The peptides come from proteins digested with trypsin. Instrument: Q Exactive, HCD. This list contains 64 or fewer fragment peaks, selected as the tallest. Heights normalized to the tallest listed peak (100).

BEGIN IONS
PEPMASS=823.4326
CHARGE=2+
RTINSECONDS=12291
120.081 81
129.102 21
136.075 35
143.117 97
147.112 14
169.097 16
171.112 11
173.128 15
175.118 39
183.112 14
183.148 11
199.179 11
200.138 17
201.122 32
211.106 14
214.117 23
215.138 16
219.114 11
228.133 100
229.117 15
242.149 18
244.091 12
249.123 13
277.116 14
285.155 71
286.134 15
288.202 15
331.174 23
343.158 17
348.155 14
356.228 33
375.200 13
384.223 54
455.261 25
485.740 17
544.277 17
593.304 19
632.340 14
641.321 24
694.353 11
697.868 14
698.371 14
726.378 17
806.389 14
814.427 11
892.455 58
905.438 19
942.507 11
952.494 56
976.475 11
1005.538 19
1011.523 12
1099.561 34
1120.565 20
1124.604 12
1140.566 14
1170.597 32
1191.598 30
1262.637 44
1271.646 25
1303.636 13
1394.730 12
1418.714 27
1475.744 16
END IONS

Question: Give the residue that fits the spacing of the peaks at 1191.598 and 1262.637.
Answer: For a gap of 71.039, the match is alanine (A), with residue mass 71.037.

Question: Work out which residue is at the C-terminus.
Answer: Lysine, written K.

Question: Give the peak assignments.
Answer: 147.112 -> y1 | 632.340 -> y5 | 892.455 -> y7 | 1005.538 -> y8 | 1120.565 -> y9 | 1191.598 -> y10 | 1262.637 -> y11 | 1418.714 -> y13 | 1475.744 -> y14 | 171.112 -> b1 | 228.133 -> b2 | 285.155 -> b3 | 384.223 -> b4 | 455.261 -> b5 | 641.321 -> b7 | 129.102 -> y1-H2O | 143.117 -> a1 | 200.138 -> a2 | 356.228 -> a4 | 814.427 -> p-H2O++ | 201.122 -> int DL-CO | 214.117 -> int GGV | 229.117 -> int DL | 242.149 -> int VAA | 136.075 -> imm. Y

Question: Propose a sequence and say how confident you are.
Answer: [+57.0215]-IGGVAADLPYGWLEK (probable, 90%)

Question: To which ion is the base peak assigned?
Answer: The annotation at m/z 228.133 is b2, which stands for the first 2 residues (IG), charge 1+.

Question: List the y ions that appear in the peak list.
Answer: y1, y5, y7, y8, y9, y10, y11, y13 and y14.